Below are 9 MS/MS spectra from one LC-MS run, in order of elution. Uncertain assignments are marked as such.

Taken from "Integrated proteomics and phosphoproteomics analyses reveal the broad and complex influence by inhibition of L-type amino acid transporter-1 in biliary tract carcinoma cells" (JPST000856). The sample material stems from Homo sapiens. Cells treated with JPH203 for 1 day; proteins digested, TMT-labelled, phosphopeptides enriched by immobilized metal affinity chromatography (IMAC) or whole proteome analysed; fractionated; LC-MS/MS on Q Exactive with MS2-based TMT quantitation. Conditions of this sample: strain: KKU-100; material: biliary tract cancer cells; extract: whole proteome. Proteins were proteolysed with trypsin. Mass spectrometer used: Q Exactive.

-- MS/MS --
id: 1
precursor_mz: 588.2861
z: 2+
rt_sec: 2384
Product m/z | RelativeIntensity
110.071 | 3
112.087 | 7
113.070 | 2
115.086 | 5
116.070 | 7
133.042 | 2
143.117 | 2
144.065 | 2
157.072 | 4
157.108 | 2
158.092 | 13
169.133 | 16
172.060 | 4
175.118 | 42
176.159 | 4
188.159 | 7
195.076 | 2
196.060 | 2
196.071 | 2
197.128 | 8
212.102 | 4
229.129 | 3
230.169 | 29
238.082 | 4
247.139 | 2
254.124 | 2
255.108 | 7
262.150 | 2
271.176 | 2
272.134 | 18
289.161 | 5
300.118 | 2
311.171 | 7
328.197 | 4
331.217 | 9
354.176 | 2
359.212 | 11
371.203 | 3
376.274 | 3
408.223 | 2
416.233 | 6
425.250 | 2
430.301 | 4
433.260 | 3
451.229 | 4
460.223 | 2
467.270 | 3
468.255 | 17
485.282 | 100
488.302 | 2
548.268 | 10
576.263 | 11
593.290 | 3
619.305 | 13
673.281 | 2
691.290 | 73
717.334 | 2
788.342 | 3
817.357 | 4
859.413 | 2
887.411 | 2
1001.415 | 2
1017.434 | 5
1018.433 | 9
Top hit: [+229.1629]-EGC[+57.0215]DPVNR (very high, 99%)
Matched intensity: 75% | Cleavages seen: 7 of 7
Labelled peaks: 175.118 y1+ +R | 289.161 y2+ +N | 485.282 y4+ +PV | 817.357 y7+ +GC[+57.0215]D | 359.212 b1+ +[+229.1629]-E | 416.233 b2+ +G | 576.263 b3+ +C[+57.0215] | 691.290 b4+ +D | 788.342 b5+ +P | 887.411 b6+ +V | 157.108 y1-H2O+ | 158.092 y1-NH3+ | 272.134 y2-NH3+ | 371.203 y3-NH3+ | 467.270 y4-H2O+ | 468.255 y4-NH3+ | 673.281 b4-H2O+ | 331.217 a1+ | 548.268 a3+ | 859.413 a6+ | 169.133 int. PV-CO | 197.128 int. PV | 311.171 int. PVN | 112.087 immonium R-NH3 | 133.042 immonium C(cam) | 230.169 tag ion

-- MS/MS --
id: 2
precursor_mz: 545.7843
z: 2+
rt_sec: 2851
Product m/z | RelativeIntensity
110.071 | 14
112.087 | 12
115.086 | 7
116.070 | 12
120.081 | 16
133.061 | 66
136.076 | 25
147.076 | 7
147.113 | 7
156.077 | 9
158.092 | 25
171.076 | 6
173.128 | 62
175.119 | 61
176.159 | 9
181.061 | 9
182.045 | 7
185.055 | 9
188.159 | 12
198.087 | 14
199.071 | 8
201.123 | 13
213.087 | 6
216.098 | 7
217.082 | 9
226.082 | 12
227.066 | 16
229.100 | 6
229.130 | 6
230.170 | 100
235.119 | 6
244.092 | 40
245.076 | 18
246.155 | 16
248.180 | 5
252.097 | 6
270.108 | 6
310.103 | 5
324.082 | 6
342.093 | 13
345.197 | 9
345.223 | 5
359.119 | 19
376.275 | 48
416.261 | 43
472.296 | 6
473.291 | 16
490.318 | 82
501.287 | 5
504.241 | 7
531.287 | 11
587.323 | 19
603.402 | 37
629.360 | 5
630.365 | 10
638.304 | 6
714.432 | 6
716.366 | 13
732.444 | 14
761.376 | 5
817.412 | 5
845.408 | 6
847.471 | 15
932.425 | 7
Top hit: [+229.1629]-LEDEEAR (high, 90%)
Matched intensity: 25% | Cleavages seen: 5 of 6
Labelled peaks: 175.119 y1+ +R | 246.155 y2+ +A | 504.241 y4+ +EE | 472.296 b2+ +[+229.1629]-LE | 587.323 b3+ +D | 716.366 b4+ +E | 845.408 b5+ +E | 158.092 y1-NH3+ | 229.130 y2-NH3+ | 817.412 a5+ | 112.087 immonium R-NH3 | 230.170 tag ion

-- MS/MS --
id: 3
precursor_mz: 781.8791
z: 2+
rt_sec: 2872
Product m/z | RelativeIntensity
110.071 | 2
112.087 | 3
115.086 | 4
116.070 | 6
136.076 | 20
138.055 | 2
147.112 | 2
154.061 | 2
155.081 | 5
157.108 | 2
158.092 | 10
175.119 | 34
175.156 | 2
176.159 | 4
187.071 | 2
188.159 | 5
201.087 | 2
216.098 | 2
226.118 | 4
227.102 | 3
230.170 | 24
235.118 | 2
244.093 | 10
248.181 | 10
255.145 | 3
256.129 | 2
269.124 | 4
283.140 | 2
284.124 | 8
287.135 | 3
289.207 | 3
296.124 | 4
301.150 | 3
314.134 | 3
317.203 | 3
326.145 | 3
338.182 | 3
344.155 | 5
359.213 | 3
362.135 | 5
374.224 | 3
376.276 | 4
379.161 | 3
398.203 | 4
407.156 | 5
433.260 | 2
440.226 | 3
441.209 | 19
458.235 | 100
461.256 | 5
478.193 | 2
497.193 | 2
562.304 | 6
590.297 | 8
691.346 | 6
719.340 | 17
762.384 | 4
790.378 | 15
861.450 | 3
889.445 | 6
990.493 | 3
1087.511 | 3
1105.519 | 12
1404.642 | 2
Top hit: [+229.1629]-SGSEEAVTDPGER (very high, 99%)
Matched intensity: 71% | Cleavages seen: 10 of 12
Labelled peaks: 175.119 y1+ +R | 458.235 y4+ +PGE | 317.203 b1+ +[+229.1629]-S | 374.224 b2+ +G | 461.256 b3+ +S | 590.297 b4+ +E | 719.340 b5+ +E | 790.378 b6+ +A | 889.445 b7+ +V | 990.493 b8+ +T | 1105.519 b9+ +D | 157.108 y1-H2O+ | 158.092 y1-NH3+ | 287.135 y2-NH3+ | 344.155 y3-NH3+ | 440.226 y4-H2O+ | 441.209 y4-NH3+ | 1087.511 b9-H2O+ | 289.207 a1+ | 433.260 a3+ | 562.304 a4+ | 691.346 a5+ | 762.384 a6+ | 861.450 a7+ | 155.081 int. PG | 187.071 int. GE | 201.087 int. EA | 284.124 int. PGE | 296.124 int. TDP-H2O | 314.134 int. TDP | 112.087 immonium R-NH3 | 230.170 tag ion

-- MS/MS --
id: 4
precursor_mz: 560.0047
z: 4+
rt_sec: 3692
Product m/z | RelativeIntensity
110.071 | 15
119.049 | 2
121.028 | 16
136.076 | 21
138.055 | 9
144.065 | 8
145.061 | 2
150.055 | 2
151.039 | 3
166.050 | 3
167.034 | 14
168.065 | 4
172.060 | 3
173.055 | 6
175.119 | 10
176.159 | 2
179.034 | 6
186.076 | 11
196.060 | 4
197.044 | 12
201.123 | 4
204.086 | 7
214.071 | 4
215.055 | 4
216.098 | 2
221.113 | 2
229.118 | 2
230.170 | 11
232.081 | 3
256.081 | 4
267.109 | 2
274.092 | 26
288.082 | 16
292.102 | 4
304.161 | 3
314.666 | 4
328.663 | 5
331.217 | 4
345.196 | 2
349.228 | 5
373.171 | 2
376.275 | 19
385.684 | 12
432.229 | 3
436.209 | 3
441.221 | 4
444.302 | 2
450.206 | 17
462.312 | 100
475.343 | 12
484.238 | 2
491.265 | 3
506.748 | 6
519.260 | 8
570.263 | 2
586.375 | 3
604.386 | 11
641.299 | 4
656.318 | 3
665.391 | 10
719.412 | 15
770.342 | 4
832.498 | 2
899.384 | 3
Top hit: [+229.1629]-DSSHNELYYEEAEHER (very high, 99%)
Matched intensity: 27% | Cleavages seen: 14 of 15
Labelled peaks: 175.119 y1+ +R | 304.161 y2+ +E | 441.221 y3+ +H | 221.113 y3++ | 570.263 y4+ +E | 641.299 y5+ +A | 770.342 y6+ +E | 899.384 y7+ +E | 345.196 b1+ +[+229.1629]-D | 432.229 b2+ +S | 519.260 b3+ +S | 656.318 b4+ +H | 328.663 b4++ | 385.684 b5++ +N | 450.206 b6++ +E | 506.748 b7++ +L | 491.265 a3+ | 110.071 immonium H | 136.076 immonium Y | 230.170 tag ion

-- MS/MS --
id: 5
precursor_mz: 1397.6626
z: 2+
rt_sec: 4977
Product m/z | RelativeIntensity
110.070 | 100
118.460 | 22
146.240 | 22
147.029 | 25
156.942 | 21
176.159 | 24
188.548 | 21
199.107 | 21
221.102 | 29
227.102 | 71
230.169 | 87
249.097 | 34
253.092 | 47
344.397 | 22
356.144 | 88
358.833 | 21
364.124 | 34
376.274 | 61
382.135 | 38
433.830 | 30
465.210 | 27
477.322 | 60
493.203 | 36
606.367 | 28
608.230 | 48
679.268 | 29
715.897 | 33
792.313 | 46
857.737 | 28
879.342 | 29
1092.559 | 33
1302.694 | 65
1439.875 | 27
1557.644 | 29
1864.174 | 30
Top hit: [+42.0106]-AAPEEHDSPTEASQPIVEEEETK[+229.1629] (high, 90%)
Matched intensity: 55% | Cleavages seen: 7 of 22
Labelled peaks: 376.274 y1+ +K[+229.1629] | 477.322 y2+ +T | 606.367 y3+ +E | 1092.559 y7+ | 1302.694 y9+ +PI | 792.313 b7+ | 879.342 b8+ +S | 356.144 int. PEE | 364.124 int. EHD-H2O | 382.135 int. EHD | 493.203 int. PEEH | 608.230 int. PEEHD | 110.070 immonium H | 230.169 tag ion

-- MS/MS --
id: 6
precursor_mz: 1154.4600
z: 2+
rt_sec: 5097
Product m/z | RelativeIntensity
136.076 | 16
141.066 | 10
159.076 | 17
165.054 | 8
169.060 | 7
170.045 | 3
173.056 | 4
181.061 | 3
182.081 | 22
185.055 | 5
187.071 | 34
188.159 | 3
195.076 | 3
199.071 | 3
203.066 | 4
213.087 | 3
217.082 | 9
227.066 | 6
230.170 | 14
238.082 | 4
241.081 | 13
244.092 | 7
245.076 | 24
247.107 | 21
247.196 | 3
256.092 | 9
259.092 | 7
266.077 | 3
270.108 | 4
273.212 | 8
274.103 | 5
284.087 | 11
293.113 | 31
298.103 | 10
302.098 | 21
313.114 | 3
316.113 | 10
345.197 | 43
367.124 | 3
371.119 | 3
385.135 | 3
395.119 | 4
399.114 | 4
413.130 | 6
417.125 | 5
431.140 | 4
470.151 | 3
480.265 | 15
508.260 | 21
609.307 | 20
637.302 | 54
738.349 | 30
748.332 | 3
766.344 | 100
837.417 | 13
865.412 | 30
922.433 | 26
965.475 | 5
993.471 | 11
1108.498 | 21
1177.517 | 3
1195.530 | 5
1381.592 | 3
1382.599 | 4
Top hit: [+229.1629]-DYEEVGADSADGEDEGEEY (very high, 99%)
Matched intensity: 87% | Cleavages seen: 11 of 18
Labelled peaks: 182.081 y1+ +Y | 345.197 b1+ +[+229.1629]-D | 508.260 b2+ +Y | 637.302 b3+ +E | 766.344 b4+ +E | 865.412 b5+ +V | 922.433 b6+ +G | 993.471 b7+ +A | 1108.498 b8+ +D | 1195.530 b9+ +S | 1381.592 b11+ +AD | 293.113 y2-H2O+ | 748.332 b4-H2O+ | 1177.517 b9-H2O+ | 480.265 a2+ | 609.307 a3+ | 738.349 a4+ | 837.417 a5+ | 965.475 a7+ | 141.066 int. SA-H2O | 159.076 int. SA | 173.056 int. DG | 185.055 int. DS-H2O | 187.071 int. AD | 203.066 int. DS | 217.082 int. ED-CO | 227.066 int. ED-H2O | 241.081 int. EE-H2O | 244.092 int. GAD | 245.076 int. ED | 256.092 int. ADS-H2O | 259.092 int. EE | 274.103 int. ADS | 284.087 int. DGE-H2O | 298.103 int. EGE-H2O | 302.098 int. DGE | 316.113 int. EGE | 417.125 int. DGED | 431.140 int. GEDE | 136.076 immonium Y | 230.170 tag ion | 1382.599 b11+ isotope

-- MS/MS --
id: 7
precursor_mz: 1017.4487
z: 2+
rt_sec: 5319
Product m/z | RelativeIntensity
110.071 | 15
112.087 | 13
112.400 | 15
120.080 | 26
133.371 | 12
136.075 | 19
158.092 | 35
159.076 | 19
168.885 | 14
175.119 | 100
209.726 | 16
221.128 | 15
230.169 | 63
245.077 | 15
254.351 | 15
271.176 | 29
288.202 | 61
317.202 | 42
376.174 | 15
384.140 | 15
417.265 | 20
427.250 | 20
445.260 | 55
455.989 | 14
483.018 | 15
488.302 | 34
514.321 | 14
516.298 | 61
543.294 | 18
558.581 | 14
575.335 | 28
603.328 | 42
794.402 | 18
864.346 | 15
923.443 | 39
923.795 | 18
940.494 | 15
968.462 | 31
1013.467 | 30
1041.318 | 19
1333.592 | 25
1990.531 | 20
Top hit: [+229.1629]-SQASPS[+79.9663]EDEETFELR (very high, 99%)
Matched intensity: 72% | Cleavages seen: 8 of 14
Labelled peaks: 175.119 y1+ +R | 288.202 y2+ +L | 794.402 y6+ | 923.443 y7+ +E | 317.202 b1+ +[+229.1629]-S | 445.260 b2+ +Q | 516.298 b3+ +A | 603.328 b4+ +S | 158.092 y1-NH3+ | 271.176 y2-NH3+ | 1333.592 y11-H3PO4+ | 427.250 b2-H2O+ | 1013.467 b8-H3PO4+ | 417.265 a2+ | 488.302 a3+ | 575.335 a4+ | 968.462 parent-H3PO4++ | 159.076 int. AS | 245.077 int. ED | 112.087 immonium R-NH3 | 120.080 immonium F | 230.169 tag ion

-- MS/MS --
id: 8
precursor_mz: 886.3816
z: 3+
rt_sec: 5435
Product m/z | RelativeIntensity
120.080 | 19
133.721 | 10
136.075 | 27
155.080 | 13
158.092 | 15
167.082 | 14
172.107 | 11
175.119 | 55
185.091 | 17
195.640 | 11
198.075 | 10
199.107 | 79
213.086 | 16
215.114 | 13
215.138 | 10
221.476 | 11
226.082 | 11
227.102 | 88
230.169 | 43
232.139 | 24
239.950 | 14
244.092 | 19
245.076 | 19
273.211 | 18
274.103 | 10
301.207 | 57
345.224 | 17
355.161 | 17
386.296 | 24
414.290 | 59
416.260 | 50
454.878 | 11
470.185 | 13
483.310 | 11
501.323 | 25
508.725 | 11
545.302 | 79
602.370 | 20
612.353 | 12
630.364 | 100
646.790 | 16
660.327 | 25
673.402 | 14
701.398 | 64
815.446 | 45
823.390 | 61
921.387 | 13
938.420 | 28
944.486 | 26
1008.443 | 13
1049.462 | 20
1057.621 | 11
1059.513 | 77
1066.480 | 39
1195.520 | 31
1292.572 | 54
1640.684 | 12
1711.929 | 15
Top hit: [+229.1629]-AISEANEDPEPEQDY[+79.9663]DEALGR (low, 45%); else [+229.1629]-AIS[+79.9663]EANEDPEPEQDYDEALGR (low, 45%)
Labelled peaks, taking the likeliest candidate: 175.119 y1+ +R | 232.139 y2+ +G | 345.224 y3+ +L | 416.260 y4+ +A | 545.302 y5+ +E | 660.327 y6+ +D | 301.207 b1+ +[+229.1629]-A | 414.290 b2+ +I | 501.323 b3+ +S | 630.364 b4+ +E | 701.398 b5+ +A | 815.446 b6+ +N | 944.486 b7+ +E | 1059.513 b8+ +D | 158.092 y1-NH3+ | 215.114 y2-NH3+ | 483.310 b3-H2O+ | 612.353 b4-H2O+ | 273.211 a1+ | 386.296 a2+ | 602.370 a4+ | 673.402 a5+ | 185.091 int. DP-CO | 199.107 int. PE-CO | 213.086 int. DP | 226.082 int. NE-H2O | 227.102 int. PE | 244.092 int. NE | 245.076 int. ED | 355.161 int. PEQ | 470.185 int. PEQD | 136.075 immonium Y | 230.169 tag ion

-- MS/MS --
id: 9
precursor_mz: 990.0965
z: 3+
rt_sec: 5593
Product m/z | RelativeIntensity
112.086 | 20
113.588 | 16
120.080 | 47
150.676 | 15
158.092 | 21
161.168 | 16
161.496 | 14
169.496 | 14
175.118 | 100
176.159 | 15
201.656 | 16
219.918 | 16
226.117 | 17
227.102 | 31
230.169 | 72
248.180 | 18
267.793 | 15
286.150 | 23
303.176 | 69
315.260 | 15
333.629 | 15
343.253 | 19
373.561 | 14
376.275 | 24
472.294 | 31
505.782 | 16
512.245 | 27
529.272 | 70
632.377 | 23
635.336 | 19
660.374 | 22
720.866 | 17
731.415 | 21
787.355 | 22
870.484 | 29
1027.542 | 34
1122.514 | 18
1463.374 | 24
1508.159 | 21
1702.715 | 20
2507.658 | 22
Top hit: [+229.1629]-LESTARPSES[+79.9663]S[+79.9663]EEFLEEEPEQR (low, 55%); else [+229.1629]-LESTARPS[+79.9663]ESS[+79.9663]EEFLEEEPEQR (very low, 25%); else [+229.1629]-LESTARPS[+79.9663]ES[+79.9663]SEEFLEEEPEQR (very low, 5%)
Labelled peaks, taking the likeliest candidate: 175.118 y1+ +R | 303.176 y2+ +Q | 529.272 y4+ +PE | 787.355 y6+ +EE | 343.253 b1+ +[+229.1629]-L | 472.294 b2+ +E | 660.374 b4+ +ST | 731.415 b5+ +A | 158.092 y1-NH3+ | 286.150 y2-NH3+ | 512.245 y4-NH3+ | 870.484 b6-NH3+ | 635.336 b10-H3PO4++ | 315.260 a1+ | 632.377 a4+ | 227.102 int. EP | 112.086 immonium R-NH3 | 120.080 immonium F | 230.169 tag ion